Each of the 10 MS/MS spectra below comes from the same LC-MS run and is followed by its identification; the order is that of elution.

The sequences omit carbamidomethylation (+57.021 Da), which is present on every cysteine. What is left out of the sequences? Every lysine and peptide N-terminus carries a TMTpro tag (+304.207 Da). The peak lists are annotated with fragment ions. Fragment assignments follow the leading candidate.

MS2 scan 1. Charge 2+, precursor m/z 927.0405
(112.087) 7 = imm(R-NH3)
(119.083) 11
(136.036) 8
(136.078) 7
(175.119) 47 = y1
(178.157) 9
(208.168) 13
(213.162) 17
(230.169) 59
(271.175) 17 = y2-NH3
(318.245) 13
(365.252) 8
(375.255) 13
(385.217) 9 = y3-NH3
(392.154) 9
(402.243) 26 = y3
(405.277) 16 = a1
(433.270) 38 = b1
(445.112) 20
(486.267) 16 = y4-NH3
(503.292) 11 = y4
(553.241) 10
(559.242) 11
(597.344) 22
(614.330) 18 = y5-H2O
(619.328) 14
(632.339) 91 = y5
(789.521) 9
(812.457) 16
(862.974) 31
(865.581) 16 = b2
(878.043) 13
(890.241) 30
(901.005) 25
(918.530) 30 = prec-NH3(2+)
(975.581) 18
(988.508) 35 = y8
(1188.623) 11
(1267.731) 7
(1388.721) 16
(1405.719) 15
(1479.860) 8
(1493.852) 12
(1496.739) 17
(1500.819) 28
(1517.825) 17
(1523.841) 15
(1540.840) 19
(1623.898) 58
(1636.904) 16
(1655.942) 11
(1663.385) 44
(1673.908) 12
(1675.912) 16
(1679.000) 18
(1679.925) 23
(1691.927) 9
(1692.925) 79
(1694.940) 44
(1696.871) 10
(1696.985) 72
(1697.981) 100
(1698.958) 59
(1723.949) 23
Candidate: QKLQDETNLR - secure
Calculated monoisotopic mass: 1852.0664 Da | Mass error: +0.0 ppm | Matched intensity: 25% | Precursor neutral mass: 1852.066 Da | Residues whose order the peaks leave open: L3-D5, N8-L9

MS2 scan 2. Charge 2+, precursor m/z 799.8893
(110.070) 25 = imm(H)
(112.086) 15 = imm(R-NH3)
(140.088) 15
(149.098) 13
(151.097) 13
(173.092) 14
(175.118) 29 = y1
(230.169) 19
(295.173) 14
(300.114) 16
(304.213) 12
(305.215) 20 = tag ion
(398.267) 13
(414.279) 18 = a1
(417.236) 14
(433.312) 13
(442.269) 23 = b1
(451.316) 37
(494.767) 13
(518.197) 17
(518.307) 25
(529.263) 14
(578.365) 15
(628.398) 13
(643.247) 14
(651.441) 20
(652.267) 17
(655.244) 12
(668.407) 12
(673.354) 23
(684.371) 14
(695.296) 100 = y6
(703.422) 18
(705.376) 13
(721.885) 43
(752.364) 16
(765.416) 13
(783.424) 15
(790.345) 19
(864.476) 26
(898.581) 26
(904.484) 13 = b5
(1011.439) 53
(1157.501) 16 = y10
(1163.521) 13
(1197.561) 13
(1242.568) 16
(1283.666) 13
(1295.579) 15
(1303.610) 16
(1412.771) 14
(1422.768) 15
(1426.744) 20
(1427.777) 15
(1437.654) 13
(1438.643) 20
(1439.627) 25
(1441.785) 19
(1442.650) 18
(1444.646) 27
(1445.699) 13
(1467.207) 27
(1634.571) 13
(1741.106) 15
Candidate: HFLSDTGMACR - probable
Calculated monoisotopic mass: 1597.7666 Da | Mass error: -1.6 ppm | Matched intensity: 21% | Precursor neutral mass: 1597.764 Da | Residues whose order the peaks leave open: F2-D5, T6-C10

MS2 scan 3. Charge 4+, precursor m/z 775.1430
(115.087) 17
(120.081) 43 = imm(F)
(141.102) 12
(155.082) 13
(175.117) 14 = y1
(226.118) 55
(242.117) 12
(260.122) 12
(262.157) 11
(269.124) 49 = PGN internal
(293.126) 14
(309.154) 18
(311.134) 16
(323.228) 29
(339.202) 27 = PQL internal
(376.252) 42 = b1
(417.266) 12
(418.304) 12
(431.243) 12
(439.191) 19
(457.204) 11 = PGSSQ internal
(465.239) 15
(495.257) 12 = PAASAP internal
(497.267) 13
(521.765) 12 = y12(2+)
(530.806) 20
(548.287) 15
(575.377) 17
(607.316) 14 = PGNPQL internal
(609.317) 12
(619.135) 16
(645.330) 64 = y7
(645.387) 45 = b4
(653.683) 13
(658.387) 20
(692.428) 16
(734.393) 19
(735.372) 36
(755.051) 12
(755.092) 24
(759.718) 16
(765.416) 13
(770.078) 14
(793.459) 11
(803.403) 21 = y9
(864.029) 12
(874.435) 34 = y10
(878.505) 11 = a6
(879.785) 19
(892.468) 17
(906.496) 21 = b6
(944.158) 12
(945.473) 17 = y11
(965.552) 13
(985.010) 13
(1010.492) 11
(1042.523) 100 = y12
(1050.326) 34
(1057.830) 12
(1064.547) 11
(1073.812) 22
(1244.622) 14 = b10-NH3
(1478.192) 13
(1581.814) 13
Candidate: APATFNSPGNPQLPGSSQPAASAPSSAAGR - probable
Calculated monoisotopic mass: 3096.5549 Da | Mass error: -3.9 ppm | Matched intensity: 42% | Precursor neutral mass: 3096.543 Da | Residues whose order the peaks leave open: P2-T4, F5-N6, S7-Q18, S22-A23, P24-G29

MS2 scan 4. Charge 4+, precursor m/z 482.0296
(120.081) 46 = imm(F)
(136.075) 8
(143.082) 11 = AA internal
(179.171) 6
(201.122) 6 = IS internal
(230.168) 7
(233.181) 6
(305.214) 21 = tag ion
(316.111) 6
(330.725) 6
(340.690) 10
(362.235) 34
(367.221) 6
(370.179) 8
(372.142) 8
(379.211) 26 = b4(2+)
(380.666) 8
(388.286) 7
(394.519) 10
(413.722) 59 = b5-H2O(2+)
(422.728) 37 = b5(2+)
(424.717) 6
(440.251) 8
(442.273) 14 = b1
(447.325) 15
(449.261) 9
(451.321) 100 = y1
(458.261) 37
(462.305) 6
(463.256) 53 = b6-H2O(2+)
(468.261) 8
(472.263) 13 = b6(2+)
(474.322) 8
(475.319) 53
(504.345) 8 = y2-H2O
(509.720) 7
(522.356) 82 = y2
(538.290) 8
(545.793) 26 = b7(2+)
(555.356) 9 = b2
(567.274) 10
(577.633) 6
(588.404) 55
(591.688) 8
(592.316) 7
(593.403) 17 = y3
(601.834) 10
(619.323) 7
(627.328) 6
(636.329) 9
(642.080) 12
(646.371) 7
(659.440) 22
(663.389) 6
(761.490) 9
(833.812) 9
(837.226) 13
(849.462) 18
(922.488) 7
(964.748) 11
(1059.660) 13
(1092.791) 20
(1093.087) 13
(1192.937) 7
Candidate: HISDSVFLEAAK - secure
Calculated monoisotopic mass: 1924.0915 Da | Mass error: -1.1 ppm | Matched intensity: 48% | Precursor neutral mass: 1924.089 Da | Residues whose order the peaks leave open: S3-D4, L8-E9

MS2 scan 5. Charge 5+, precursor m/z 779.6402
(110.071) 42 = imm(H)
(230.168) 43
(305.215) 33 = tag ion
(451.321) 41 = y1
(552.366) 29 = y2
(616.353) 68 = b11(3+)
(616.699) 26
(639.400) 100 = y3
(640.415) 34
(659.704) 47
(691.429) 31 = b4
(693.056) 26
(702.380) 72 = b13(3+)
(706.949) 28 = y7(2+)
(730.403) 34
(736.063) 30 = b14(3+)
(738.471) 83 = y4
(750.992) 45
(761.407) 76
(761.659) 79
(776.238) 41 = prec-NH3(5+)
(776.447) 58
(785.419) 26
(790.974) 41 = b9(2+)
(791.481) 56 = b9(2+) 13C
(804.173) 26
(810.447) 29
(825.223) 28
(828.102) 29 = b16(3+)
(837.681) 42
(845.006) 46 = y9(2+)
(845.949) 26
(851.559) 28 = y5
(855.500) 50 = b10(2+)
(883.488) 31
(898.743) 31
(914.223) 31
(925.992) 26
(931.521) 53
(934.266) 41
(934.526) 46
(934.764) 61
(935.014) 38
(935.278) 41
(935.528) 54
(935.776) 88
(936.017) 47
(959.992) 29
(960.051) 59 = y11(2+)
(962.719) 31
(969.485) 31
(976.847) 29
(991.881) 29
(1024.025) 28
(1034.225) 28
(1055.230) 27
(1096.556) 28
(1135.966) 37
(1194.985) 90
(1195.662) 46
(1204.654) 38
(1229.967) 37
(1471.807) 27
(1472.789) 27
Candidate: SVTVTQKVEEHEETFEEKLVSTK - secure
Calculated monoisotopic mass: 3893.1780 Da | Mass error: -3.4 ppm | Matched intensity: 34% | Precursor neutral mass: 3893.165 Da | Residues whose order the peaks leave open: S1-V4, T5-E9, F15-E16, E17-K18

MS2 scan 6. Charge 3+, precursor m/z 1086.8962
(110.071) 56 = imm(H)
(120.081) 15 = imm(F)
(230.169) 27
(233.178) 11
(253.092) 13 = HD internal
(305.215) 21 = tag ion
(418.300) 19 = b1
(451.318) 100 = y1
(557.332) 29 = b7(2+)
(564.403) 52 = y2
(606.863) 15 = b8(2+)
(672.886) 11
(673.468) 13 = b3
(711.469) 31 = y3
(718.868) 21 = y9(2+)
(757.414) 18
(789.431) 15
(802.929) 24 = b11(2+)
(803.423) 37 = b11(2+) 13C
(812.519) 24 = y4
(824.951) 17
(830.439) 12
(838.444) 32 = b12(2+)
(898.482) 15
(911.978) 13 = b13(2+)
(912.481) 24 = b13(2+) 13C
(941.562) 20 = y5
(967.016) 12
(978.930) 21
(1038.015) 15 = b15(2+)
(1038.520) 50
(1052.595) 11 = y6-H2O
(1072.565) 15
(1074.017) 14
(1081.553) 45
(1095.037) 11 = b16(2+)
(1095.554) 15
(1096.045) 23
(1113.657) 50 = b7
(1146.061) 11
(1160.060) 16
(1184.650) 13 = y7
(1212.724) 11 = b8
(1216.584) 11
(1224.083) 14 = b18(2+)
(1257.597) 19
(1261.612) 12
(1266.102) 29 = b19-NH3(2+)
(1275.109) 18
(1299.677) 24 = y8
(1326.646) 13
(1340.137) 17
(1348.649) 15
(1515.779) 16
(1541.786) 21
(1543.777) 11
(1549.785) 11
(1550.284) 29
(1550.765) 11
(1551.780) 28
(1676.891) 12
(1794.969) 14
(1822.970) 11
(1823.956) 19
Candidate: LVRPEVDVMCTAFHDNEETFLK - secure
Calculated monoisotopic mass: 3257.6710 Da | Mass error: -1.3 ppm | Matched intensity: 54% | Precursor neutral mass: 3257.667 Da | Residues whose order the peaks leave open: V2-R3, P4-D7, M9-T11

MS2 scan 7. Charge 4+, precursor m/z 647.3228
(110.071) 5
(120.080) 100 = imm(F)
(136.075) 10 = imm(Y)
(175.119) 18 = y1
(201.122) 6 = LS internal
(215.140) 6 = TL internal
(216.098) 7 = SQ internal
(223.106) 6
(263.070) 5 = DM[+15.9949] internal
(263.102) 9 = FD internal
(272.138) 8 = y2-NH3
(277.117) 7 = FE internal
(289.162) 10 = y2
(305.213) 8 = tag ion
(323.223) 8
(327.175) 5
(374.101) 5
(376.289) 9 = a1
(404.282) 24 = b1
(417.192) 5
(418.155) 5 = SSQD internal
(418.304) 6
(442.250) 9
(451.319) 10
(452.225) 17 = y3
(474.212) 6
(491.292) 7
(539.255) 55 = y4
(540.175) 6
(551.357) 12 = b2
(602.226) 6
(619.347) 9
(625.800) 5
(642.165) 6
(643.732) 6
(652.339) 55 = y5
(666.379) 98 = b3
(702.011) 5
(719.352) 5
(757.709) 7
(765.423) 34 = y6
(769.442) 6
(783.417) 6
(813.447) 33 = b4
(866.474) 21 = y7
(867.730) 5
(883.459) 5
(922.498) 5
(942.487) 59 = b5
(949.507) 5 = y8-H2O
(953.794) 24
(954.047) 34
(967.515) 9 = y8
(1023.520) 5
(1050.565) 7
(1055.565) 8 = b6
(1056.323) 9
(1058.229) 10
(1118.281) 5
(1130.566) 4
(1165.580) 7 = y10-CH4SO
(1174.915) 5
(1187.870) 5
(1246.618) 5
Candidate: VFDFELSSQDM[+15.9949]TTLLSYNR - secure
Calculated monoisotopic mass: 2585.2644 Da | Mass error: -0.9 ppm | Matched intensity: 71% | Precursor neutral mass: 2585.262 Da | Residues whose order the peaks leave open: S7-M11

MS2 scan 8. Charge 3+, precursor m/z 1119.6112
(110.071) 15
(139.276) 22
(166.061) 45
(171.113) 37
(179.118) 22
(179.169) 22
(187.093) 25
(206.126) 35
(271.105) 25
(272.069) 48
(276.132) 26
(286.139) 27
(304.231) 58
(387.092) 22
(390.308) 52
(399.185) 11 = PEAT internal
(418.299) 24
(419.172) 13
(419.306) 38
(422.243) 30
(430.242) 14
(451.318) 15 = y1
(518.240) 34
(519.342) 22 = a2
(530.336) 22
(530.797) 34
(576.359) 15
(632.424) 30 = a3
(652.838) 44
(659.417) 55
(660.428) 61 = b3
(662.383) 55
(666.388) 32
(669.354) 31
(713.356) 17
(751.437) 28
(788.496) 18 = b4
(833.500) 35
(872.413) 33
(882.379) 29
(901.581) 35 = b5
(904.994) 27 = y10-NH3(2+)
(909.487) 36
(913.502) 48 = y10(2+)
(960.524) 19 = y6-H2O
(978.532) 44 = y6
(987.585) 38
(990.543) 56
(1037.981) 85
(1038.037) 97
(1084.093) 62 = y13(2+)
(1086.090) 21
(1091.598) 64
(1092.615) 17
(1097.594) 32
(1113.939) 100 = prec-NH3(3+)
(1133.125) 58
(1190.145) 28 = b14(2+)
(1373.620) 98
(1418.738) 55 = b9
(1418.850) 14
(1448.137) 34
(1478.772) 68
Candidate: ELLQLCEDLIWNKDPEATEK - probable
Calculated monoisotopic mass: 3355.8155 Da | Mass error: -1.1 ppm | Matched intensity: 24% | Precursor neutral mass: 3355.812 Da | Residues whose order the peaks leave open: E1-L3, C6-E7, D8-L9, W11-D14, P15-E19

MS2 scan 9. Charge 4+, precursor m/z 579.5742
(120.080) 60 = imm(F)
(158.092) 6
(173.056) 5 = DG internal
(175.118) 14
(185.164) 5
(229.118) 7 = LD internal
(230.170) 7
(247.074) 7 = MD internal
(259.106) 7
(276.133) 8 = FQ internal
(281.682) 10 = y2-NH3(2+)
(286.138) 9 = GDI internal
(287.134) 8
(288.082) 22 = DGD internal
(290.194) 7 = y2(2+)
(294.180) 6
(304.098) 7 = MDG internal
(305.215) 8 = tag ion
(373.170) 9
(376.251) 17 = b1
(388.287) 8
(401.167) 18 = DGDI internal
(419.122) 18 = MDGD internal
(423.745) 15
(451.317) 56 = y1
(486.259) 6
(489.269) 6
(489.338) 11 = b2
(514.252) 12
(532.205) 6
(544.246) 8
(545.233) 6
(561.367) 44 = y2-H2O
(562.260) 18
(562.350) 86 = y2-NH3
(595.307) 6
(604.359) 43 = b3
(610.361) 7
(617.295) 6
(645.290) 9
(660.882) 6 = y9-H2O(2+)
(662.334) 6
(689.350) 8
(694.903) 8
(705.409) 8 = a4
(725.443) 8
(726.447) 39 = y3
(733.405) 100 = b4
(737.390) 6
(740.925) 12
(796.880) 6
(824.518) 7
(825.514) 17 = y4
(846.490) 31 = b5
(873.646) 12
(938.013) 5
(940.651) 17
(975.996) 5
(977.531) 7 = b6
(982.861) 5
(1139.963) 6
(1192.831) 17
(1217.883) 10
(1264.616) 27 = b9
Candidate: ALDELMDGDIIVFQK - secure
Calculated monoisotopic mass: 2314.2740 Da | Mass error: -2.7 ppm | Matched intensity: 69% | Precursor neutral mass: 2314.268 Da | Residues whose order the peaks leave open: D7-D9

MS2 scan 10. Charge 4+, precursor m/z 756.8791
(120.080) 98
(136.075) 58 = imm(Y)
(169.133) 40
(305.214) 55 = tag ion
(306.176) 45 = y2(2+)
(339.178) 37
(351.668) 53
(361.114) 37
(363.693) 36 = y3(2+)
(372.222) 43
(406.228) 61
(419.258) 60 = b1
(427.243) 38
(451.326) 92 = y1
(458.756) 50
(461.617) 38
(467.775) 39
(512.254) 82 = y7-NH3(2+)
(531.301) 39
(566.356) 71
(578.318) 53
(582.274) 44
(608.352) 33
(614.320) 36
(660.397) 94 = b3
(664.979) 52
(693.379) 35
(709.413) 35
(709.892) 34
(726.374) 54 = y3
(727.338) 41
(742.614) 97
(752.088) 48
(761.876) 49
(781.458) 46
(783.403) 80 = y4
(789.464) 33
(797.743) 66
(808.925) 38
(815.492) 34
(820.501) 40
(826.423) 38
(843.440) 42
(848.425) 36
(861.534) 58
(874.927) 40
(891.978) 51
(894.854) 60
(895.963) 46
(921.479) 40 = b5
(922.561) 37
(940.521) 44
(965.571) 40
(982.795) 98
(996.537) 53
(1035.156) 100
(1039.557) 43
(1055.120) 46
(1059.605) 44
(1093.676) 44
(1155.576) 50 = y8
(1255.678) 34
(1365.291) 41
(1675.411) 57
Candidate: NLQTCMEVLEALYDGSLGDCK - probable
Calculated monoisotopic mass: 3023.4899 Da | Mass error: -0.9 ppm | Matched intensity: 23% | Precursor neutral mass: 3023.487 Da | Residues whose order the peaks leave open: L2-Q3, T4-C5, M6-Y13, D14-L17

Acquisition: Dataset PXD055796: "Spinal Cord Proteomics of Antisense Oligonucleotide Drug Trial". The biological source of the sample is Homo sapiens. Experimental condition: run type: fraction series; material: spinal cord tissue; extract: high-pH reversed-phase peptide fraction; fraction: 86. Proteins were proteolysed with trypsin. Tandem mass spectra were obtained on Orbitrap Astral by means of HCD fragmentation.